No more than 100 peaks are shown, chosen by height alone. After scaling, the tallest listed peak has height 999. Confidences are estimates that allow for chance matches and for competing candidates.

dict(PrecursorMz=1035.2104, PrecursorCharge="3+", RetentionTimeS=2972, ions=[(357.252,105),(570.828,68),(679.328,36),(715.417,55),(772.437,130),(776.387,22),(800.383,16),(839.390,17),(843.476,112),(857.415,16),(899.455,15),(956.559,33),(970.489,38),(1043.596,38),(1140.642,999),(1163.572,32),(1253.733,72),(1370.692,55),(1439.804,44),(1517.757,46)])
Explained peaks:
ion	m/z
y12^2	570.828
y7	715.417
y8	772.437
b8	800.383
b9-H2O	839.390
y9	843.476
b9	857.415
y10	956.559
b10	970.489
y11	1043.596
y12	1140.642
y13	1253.733
b14	1370.692
y14	1439.804
b15	1517.757
Ranking:
* ALSNVADEGLLTEGFFWIPSLAGPTTVAAR | fairly high, 90%
Calculated mass: 3102.6026 Da
Share of listed intensity explained: 89%
Bonds covered: 13 of 29
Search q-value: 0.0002

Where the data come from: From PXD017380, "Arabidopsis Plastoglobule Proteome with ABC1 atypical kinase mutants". Taxon: Arabidopsis thaliana. Conditions of this sample: strain: Col-0; time: 2.5 weeks growth; medium: soil, 16 hour photoperiod. Proteolysis was carried out with trypsin. The measurements were made on Q Exactive.